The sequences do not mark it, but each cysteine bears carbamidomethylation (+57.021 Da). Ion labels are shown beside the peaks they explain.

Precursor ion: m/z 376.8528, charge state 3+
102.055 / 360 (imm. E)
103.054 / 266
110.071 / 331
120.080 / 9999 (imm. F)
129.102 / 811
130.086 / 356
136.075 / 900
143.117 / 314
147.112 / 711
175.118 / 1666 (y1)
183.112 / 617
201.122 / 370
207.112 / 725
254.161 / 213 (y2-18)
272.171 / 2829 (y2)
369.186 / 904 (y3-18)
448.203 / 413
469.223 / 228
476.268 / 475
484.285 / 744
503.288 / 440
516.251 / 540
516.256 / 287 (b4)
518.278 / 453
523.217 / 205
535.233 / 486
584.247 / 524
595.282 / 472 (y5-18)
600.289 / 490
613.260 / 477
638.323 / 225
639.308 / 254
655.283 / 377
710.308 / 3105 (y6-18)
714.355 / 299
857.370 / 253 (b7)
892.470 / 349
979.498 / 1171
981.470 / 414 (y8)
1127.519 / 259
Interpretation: FPRDPEDPR
Confidence: near certain, 99%
Molecular formula: C49H73N15O16
Theoretical neutral mass: 1127.5360 Da
Matched intensity: 60%
Cleavages seen: 4 of 8
Protein match: pre-mRNA 3' end processing protein WDR33 (WDR33, Q9C0J8)
Organism: Homo sapiens
Observed mass: 1127.537 Da
Order not fixed by the main ion series: P2-D4, P5-D7

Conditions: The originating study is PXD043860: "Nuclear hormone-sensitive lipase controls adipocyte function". Derived from Homo sapiens. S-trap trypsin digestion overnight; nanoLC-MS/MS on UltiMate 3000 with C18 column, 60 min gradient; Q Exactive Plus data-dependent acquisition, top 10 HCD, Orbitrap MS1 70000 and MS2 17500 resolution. Cleaved with trypsin. Fragment m/z values are singly charged equivalents where a charge could be assigned, and as recorded otherwise.